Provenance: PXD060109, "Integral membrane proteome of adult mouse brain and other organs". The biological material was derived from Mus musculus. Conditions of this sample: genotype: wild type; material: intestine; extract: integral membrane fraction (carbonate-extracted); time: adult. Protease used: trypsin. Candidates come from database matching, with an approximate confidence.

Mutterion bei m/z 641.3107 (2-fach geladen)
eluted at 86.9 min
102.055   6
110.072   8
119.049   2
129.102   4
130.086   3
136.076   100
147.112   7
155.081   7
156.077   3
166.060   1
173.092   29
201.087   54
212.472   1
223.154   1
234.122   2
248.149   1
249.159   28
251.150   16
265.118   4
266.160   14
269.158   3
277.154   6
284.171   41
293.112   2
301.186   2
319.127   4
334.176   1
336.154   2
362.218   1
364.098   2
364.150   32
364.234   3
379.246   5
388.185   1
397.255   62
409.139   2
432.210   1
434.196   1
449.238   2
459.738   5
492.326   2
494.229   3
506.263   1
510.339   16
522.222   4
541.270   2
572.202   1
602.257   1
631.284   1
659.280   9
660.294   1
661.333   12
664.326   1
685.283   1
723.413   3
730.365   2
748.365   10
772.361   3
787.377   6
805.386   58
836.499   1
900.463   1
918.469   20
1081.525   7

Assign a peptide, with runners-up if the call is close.
AEYLGSC[Trioxidation]LLHK, probability 0.90

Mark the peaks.
- y1, 147.112
- y2, 284.171
- y3, 397.255
- y4, 510.339
- y5, 661.333
- y6, 748.365
- y7, 805.386
- y8, 918.469
- y8^2, 459.738
- y9, 1081.525
- y9^2, 541.270
- b2, 201.087
- b3, 364.150
- y1-H2O, 129.102
- y1-NH3, 130.086
- y2-H2O, 266.160
- y3-H2O, 379.246
- y4-H2O, 492.326
- y7-H2O, 787.377
- y8-H2O, 900.463
- a2, 173.092
- a3, 336.154
- int(LH-CO), 223.154
- int(YL-CO), 249.159
- int(LH), 251.150
- int(EY-CO), 265.118
- int(YL), 277.154
- int(EY), 293.112
- int(YLG), 334.176
- int(LLH), 364.234
- int(LGSC[Trioxidation]), 409.139
- imm. E, 102.055
- imm. H, 110.072
- imm. Y, 136.076

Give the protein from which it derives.
Long-chain-fatty-acid--CoA ligase 5 (Acsl5, Q8JZR0), residues 115 to 125.